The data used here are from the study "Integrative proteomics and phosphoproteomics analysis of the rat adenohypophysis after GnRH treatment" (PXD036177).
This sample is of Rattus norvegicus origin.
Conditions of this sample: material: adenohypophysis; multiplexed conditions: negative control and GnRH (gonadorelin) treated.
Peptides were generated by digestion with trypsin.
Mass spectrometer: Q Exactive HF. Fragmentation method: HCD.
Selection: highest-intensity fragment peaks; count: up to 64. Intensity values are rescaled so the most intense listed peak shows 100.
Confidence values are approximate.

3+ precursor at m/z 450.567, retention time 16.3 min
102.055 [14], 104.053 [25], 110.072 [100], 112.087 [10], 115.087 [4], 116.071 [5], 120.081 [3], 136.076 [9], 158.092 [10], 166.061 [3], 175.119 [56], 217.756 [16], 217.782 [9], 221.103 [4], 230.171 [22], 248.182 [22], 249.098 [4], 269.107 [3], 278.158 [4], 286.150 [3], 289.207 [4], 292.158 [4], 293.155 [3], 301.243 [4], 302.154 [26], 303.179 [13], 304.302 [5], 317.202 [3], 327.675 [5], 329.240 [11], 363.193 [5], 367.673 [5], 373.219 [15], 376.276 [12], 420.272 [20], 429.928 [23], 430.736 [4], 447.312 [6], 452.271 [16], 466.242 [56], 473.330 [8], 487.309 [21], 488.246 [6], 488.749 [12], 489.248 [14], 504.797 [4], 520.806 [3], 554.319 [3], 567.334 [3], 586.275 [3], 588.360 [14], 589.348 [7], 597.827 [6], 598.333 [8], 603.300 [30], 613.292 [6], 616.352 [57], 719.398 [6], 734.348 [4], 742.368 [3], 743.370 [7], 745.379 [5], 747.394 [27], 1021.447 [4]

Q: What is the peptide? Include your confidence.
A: [TMT6plex]-VTGEMHYQR [very strong, 99%]

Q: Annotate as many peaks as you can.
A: immonium H = 110.072; b4 = 616.352; y3 = 466.242; y1 = 175.119; y4 = 603.300; b5 = 747.394; y4++ = 302.154; immonium M = 104.053; intact tag = 230.171; b3 = 487.309; a4 = 588.360; immonium E = 102.055; y2 = 303.179; b1 = 329.240; immonium R-NH3 = 112.087; y1-NH3 = 158.092; immonium Y = 136.076; a5 = 719.398; y5++ = 367.673; y8 = 1021.447; a1 = 301.243; y5 = 734.348; int(MH) = 269.107; y4-NH3 = 586.275; y2-NH3 = 286.150